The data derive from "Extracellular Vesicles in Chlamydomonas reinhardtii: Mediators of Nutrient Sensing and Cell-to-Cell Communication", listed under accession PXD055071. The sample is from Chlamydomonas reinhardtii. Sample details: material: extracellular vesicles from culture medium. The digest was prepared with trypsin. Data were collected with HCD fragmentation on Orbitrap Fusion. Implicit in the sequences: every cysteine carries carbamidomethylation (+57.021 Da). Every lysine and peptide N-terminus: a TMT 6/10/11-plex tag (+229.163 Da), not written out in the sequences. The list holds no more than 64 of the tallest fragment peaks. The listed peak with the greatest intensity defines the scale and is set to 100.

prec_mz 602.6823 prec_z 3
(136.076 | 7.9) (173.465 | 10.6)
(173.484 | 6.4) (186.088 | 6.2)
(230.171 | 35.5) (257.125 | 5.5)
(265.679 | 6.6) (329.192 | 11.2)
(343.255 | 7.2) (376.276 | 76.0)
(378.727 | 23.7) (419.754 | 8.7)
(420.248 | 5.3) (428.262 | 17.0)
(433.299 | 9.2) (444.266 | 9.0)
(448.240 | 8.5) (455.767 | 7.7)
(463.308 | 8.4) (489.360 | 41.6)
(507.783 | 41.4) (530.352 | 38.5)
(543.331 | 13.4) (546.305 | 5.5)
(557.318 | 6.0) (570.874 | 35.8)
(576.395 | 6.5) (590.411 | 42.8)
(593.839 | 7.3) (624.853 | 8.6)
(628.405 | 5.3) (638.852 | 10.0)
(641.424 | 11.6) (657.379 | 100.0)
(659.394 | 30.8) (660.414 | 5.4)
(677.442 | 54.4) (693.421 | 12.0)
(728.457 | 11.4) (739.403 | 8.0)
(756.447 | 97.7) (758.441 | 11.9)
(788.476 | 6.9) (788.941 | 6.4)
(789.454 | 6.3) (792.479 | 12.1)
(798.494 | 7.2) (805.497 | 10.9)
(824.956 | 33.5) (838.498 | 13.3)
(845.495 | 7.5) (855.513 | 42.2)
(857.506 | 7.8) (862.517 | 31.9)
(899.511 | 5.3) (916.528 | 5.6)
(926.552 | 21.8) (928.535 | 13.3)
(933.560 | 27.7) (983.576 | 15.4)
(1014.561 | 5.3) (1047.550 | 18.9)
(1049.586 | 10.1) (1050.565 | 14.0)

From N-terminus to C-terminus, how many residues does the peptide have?
11 residues long.

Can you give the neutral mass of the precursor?
In daltons, 1805.025, from (m/z − 1.00728) × 3.

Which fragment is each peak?
y1 at 376.276, y2 at 433.299, y3 at 530.352, y3^2 at 265.679, y4 at 693.421, y5 at 792.479, y10^2 at 739.403, b3 at 628.405, b6 at 1014.561, b6^2 at 507.783, b7^2 at 557.318, b8^2 at 638.852, imm(Y) at 136.076, tag ion at 230.171

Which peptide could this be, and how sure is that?
  VWIRDDVYPGK | 0.99

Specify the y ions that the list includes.
y1, y2, y3, y4, y5 and y10.